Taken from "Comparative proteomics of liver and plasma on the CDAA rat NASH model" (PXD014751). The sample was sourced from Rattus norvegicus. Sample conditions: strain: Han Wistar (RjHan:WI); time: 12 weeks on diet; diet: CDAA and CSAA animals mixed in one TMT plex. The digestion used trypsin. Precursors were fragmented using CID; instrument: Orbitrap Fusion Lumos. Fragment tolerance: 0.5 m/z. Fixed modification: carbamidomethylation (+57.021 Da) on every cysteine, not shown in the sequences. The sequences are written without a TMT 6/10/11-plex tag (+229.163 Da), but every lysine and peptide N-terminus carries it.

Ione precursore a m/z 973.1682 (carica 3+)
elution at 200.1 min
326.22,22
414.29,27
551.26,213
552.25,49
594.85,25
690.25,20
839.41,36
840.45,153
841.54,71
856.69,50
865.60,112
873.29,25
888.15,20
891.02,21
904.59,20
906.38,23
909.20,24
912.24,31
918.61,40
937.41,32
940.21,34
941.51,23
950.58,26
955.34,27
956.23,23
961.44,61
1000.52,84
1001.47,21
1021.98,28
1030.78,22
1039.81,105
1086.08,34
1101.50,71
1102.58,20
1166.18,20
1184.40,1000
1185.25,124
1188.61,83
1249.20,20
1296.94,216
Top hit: ALPVETPPPGPEDSLSTPRPVPGACF
Match confidence: 90%
Calculated mass: 2916.4894 Da | Bonds covered: 8 of 25 | Measured neutral mass: 2916.483 Da | Specificity: one end was not made by the enzyme | Residues the ladder does not order: A1-L2, P3-T6, P8-S16, P18-R19, P20-V21, P22-A24, C25-F26
Matched peaks:
326.22,22 (y2)
414.29,27 (b2)
551.26,213 (y5)
552.25,49 (y5 13C)
594.85,25 (unknown)
690.25,20 (unknown)
839.41,36 (unknown)
840.45,153 (b6)
841.54,71 (b6 13C)
856.69,50 (unknown)
865.60,112 (b15^2 or y16^2)
873.29,25 (unknown)
888.15,20 (unknown)
891.02,21 (unknown)
904.59,20 (unknown)
906.38,23 (unknown)
909.20,24 (b16^2)
912.24,31 (unknown)
918.61,40 (unknown)
937.41,32 (b7)
940.21,34 (unknown)
941.51,23 (unknown)
950.58,26 (b17-H2O^2)
955.34,27 (unknown)
956.23,23 (unknown)
961.44,61 (unknown)
1000.52,84 (y9)
1001.47,21 (y9 13C)
1021.98,28 (unknown)
1030.78,22 (unknown)
1039.81,105 (y20^2)
1086.08,34 (b19^2)
1101.50,71 (y10)
1102.58,20 (y10 13C)
1166.18,20 (unknown)
1184.40,1000 (b21^2)
1185.25,124 (unknown)
1188.61,83 (b10 or y11)
1249.20,20 (unknown)
1296.94,216 (b24^2)